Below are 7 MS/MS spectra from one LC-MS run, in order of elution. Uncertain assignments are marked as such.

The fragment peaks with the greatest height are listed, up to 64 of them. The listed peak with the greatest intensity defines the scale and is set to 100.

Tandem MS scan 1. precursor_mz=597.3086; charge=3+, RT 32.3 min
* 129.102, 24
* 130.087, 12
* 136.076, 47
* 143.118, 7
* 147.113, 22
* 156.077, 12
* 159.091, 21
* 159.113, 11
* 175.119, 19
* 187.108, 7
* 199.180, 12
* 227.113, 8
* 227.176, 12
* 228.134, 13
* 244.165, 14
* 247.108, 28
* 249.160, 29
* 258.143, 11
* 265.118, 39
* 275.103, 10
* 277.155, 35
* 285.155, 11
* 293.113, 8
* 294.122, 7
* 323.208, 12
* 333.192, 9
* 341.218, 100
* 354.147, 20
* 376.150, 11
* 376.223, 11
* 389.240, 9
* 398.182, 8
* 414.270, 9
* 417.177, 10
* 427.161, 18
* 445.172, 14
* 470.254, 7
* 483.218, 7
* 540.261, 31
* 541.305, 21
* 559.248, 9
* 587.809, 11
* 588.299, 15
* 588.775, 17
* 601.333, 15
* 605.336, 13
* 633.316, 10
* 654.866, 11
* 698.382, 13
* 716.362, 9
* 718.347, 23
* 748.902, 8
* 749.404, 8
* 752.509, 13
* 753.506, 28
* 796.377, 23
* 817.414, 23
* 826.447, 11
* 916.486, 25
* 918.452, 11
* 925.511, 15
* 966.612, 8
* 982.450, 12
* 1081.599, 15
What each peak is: {"147.113": "y1 +K", "389.240": "y3 +LE", "826.447": "y7", "925.511": "y8 +V", "1081.599": "y10 +GV", "541.305": "y10^2+", "605.336": "y11^2+ +Q", "654.866": "y12^2+ +V", "698.382": "y13^2+ +S", "748.902": "y14^2+ +T", "293.113": "b2 +EY", "129.102": "y1-H2O", "130.087": "y1-NH3", "258.143": "y2-H2O", "275.103": "b2-H2O", "376.150": "b3-H2O", "265.118": "a2", "285.155": "VQG internal", "136.076": "imm. Y", "749.404": "y14^2+ 13C"}
Potential peptides:
1. EYTSVQGVVNHSVLEK picked at isotope +1 | 0.99
Mods: none
Formula: C78H125N21O27
Protein's organism: Psylliodes chrysocephalus

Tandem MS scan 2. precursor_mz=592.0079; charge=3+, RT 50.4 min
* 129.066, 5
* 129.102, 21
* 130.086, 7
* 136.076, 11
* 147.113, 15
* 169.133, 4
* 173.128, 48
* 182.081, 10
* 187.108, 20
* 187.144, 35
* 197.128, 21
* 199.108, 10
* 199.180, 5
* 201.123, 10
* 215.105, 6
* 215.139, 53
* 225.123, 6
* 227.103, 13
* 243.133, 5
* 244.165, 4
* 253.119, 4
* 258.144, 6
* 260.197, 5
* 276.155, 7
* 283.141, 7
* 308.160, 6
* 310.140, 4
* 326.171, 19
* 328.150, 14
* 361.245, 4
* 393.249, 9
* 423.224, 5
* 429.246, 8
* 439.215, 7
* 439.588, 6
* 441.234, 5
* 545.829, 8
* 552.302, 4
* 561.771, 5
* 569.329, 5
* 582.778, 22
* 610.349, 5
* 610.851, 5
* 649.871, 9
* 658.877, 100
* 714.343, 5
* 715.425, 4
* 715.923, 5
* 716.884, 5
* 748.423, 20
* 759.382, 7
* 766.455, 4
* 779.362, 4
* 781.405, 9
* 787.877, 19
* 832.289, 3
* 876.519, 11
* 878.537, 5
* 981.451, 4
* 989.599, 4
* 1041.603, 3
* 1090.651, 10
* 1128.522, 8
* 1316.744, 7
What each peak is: {"147.113": "y1 +K", "276.155": "y2 +E", "439.215": "y3 +Y", "552.302": "y4 +I", "748.423": "y6 +PV", "876.519": "y7 +K", "989.599": "y8 +I", "1090.651": "y9 +T", "545.829": "y9^2+", "610.349": "y10^2+ +E", "1316.744": "y11 +P", "658.877": "y11^2+", "243.133": "b2 +EI", "129.102": "y1-H2O", "130.086": "y1-NH3", "258.144": "y2-H2O", "649.871": "y11-H2O^2+", "225.123": "b2-H2O", "326.171": "b3-H2O", "215.139": "a2", "169.133": "PV-CO internal", "197.128": "PV internal", "199.108": "PE-CO internal", "227.103": "PE internal", "310.140": "PET-H2O internal", "328.150": "PET internal", "441.234": "TIPE internal", "569.329": "PETIK internal", "136.076": "imm. Y", "610.851": "y10^2+ 13C"}
Potential peptides:
1. EITIPETIKPVIYEK picked at isotope +1 | 0.99
Mods: none
Formula: C83H137N17O25
Protein's organism: Psylliodes chrysocephalus

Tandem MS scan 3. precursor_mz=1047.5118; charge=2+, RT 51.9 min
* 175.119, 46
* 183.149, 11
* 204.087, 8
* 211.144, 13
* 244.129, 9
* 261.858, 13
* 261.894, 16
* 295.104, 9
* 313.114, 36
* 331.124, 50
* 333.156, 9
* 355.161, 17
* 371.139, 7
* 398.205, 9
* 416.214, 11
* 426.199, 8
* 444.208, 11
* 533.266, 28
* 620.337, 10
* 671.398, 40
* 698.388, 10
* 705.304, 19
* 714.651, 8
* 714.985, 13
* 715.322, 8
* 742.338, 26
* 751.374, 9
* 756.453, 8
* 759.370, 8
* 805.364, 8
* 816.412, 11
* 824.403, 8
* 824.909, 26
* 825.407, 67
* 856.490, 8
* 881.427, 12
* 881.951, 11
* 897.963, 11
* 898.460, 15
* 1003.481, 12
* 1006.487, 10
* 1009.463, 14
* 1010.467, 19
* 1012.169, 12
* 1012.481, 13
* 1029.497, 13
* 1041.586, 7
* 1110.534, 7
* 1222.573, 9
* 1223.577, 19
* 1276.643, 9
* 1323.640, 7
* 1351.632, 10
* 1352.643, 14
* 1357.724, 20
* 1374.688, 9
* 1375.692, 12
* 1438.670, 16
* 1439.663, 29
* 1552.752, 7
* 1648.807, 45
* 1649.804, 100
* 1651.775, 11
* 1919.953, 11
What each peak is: {"175.119": "y1 +R", "620.337": "y6", "751.374": "y7 +M", "1009.463": "y9 +EE", "1222.573": "y11 +NV", "1351.632": "y12 +Q[Deamidated]", "1438.670": "y13 +S", "1648.807": "y15 +PL", "824.909": "y15^2+", "881.427": "y16^2+ +L", "331.124": "b3 +ESN", "444.208": "b4 +L", "313.114": "b3-H2O", "426.199": "b4-H2O", "416.214": "a4", "825.407": "y15^2+ 13C", "1010.467": "y9 13C", "1223.577": "y11 13C", "1352.643": "y12 13C", "1439.663": "y13 13C", "1649.804": "y15 13C"}
Potential peptides:
1. ESNLPLSQ[Deamidated]NVEEMSGSTLR picked at isotope +2 | 0.75
2. ESNLPLSQNVEEMSGSTLR picked at isotope +3 | 0.05
3. ESNLPLSQN[Deamidated]VEEMSGSTLR picked at isotope +2 | 0.05
Protein's organism: Psylliodes chrysocephalus

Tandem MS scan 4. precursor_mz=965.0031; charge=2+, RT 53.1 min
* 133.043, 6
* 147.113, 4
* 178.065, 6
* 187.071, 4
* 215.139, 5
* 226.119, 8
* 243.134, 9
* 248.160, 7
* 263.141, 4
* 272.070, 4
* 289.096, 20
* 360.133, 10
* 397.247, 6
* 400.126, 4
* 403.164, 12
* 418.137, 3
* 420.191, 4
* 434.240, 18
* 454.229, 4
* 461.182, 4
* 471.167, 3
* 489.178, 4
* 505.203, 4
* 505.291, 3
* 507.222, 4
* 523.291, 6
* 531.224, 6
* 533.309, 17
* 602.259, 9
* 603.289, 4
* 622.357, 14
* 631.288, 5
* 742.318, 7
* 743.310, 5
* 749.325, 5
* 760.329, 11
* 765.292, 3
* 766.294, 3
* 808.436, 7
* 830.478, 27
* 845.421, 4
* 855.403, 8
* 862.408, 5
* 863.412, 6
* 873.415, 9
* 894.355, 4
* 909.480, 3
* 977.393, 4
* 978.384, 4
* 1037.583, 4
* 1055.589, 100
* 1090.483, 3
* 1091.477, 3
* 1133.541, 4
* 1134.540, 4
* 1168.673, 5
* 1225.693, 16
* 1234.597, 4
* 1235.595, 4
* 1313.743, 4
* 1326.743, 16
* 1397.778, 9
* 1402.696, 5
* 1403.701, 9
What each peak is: {"147.113": "y1 +K", "248.160": "y2 +T", "434.240": "y3 +W", "533.309": "y4 +V", "830.478": "y7 +PTV", "1055.589": "y9 +PQ", "1168.673": "y10 +I", "1225.693": "y11 +G", "1326.743": "y12 +T", "1397.778": "y13 +A", "243.134": "b2 +LE", "403.164": "b3 +C[Carbamidomethyl]", "531.224": "b4 +Q", "602.259": "b5 +A", "760.329": "b7 +TG", "873.415": "b8 +I", "1037.583": "y9-H2O", "742.318": "b7-H2O", "743.310": "b7-NH3", "855.403": "b8-H2O", "215.139": "a2", "845.421": "a8", "226.119": "PQ internal", "289.096": "C[Carbamidomethyl]Q internal", "360.133": "C[Carbamidomethyl]QA internal", "397.247": "PTVV internal", "400.126": "EC[Carbamidomethyl]Q-H2O internal", "418.137": "EC[Carbamidomethyl]Q internal", "461.182": "C[Carbamidomethyl]QAT internal", "489.178": "EC[Carbamidomethyl]QA internal", "523.291": "PQPTV internal", "622.357": "PQPTVV internal", "133.043": "imm. C(cam)"}
Potential peptides:
1. LEC[Carbamidomethyl]QATGIPQPTVVWTK picked at isotope +1 | 0.99
Mods: carbamidomethylation on C3
Formula: C86H138N22O26S
Protein's organism: Psylliodes chrysocephalus

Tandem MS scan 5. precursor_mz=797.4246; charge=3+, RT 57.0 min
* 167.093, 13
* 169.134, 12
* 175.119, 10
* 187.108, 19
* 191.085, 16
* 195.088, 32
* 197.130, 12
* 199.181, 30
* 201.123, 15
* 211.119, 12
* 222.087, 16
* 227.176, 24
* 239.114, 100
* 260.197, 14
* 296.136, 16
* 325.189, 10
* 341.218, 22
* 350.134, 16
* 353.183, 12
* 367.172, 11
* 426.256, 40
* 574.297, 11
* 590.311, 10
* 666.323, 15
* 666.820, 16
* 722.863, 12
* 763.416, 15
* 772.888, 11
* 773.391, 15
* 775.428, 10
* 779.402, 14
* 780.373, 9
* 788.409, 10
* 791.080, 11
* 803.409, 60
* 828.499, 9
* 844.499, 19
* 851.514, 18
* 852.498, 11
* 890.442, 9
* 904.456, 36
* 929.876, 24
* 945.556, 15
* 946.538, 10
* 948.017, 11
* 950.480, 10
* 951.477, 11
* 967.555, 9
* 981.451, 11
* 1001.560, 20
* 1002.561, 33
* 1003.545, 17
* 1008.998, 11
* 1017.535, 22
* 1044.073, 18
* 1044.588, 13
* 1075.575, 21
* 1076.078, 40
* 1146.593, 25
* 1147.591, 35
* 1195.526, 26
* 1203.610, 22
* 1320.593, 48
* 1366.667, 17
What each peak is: {"260.197": "y2 +LK", "844.499": "y7", "1075.575": "y19^2+", "239.114": "b2 +TH", "296.136": "b3 +G", "367.172": "b4 +A", "772.888": "b14^2+", "211.119": "a2", "775.428": "precursor-CH4SO^3+", "791.080": "precursor-NH3^3+", "773.391": "b14^2+ 13C", "1076.078": "y19^2+ 13C"}
Potential peptides:
1. THGAQGLWNVEHLTPVQM[Oxidation]LLK picked at isotope +2 | 0.50
2. THGAQGLWN[Deamidated]VEHLTPVQM[Oxidation]LLK picked at isotope +1 | 0.15

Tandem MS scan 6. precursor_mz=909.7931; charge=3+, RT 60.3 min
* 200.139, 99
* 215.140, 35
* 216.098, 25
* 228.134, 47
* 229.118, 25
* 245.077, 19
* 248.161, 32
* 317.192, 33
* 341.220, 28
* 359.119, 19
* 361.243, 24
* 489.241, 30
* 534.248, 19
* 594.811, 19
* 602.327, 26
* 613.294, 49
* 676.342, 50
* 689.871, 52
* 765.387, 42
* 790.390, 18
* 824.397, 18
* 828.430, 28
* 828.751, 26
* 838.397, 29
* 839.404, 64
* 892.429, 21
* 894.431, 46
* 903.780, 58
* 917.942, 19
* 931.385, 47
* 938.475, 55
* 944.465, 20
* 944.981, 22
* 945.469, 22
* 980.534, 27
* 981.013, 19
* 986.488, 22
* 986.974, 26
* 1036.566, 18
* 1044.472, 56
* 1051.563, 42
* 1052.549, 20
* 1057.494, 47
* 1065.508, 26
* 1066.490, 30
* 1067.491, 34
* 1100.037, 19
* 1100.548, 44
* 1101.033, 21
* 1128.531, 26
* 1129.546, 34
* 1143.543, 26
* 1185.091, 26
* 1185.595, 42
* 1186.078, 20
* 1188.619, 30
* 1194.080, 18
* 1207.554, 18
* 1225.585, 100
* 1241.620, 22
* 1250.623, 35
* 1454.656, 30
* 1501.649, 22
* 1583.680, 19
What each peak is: {"317.192": "y3 +AAR", "676.342": "y6 +PFD", "839.404": "y7 +Y", "938.475": "y8 +V", "1051.563": "y9 +L", "1188.619": "y10 +H", "594.811": "y10^2+", "917.942": "y14^2+", "986.488": "y15^2+ +H", "1100.037": "y17^2+ +NL", "1185.091": "y19^2+ +GI", "1241.620": "y20^2+ +L", "245.077": "b2 +ED", "838.397": "b13^2+", "944.465": "b15^2+ +LV", "1065.508": "b17-H2O^2+", "903.780": "precursor-NH3^3+", "341.220": "INL internal", "1185.595": "y19^2+ 13C"}
Potential peptides:
1. EDLGINLHHWHWHLVYPFDAAR picked at isotope +1 | 0.90
Mods: none
Formula: C129H176N36O31
Protein's organism: Psylliodes chrysocephalus

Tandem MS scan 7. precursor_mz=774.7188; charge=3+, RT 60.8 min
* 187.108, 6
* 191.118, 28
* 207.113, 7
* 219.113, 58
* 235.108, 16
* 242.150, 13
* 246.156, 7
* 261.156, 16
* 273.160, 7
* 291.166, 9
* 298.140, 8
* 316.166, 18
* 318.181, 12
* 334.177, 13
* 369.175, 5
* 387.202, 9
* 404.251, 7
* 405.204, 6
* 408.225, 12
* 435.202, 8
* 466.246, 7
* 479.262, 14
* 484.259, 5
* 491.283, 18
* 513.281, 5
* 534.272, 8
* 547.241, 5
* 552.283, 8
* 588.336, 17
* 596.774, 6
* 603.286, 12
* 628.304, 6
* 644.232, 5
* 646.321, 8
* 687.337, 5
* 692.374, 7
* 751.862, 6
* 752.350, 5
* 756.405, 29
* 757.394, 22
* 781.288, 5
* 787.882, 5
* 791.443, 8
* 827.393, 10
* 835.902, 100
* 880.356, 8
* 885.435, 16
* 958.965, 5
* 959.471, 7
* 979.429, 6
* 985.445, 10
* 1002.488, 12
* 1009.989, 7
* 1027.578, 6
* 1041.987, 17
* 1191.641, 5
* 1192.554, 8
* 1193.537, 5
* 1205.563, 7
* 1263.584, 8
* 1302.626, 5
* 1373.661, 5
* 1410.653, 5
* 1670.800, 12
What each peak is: {"261.156": "y2 +NK", "408.225": "y3 +F", "479.262": "y4 +A", "692.374": "y6 +NV", "791.443": "y7 +V", "1027.578": "y9 +HV", "1302.626": "y11 +C[Carbamidomethyl]D", "1373.661": "y12 +A", "687.337": "y12^2+", "751.862": "y13^2+ +E", "1670.800": "y15 +PA", "835.902": "y15^2+", "885.435": "y16^2+ +V", "958.965": "y17^2+ +F", "1002.488": "y18^2+ +S", "219.113": "b2 +FA", "318.181": "b3 +V", "552.283": "b5 +SF", "827.393": "y15-NH3^2+", "387.202": "b4-H2O", "534.272": "b5-H2O", "191.118": "a2", "187.108": "VS internal", "207.113": "SF-CO internal", "235.108": "SF internal", "298.140": "PAE internal", "316.166": "VSF-H2O internal", "334.177": "VSF internal", "369.175": "PAEA internal", "644.232": "PAEAC[Carbamidomethyl]D internal", "959.471": "y17^2+ 13C"}
Potential peptides:
1. FAVSFVPAEAC[Carbamidomethyl]DHVVNVAFNK picked at isotope +1 | 0.99
Mods: carbamidomethylation on C11
Formula: C106H157N27O30S
Protein's organism: Psylliodes chrysocephalus

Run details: Sample from Psylliodes chrysocephalus. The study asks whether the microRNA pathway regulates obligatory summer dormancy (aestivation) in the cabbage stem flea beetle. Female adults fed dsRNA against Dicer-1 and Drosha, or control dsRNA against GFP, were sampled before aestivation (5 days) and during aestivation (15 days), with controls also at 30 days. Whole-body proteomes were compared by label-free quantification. Experimental condition: material: whole body, adult females (pool of 4). The digestion used trypsin. The spectra come from Q Exactive, and fragmentation was by HCD.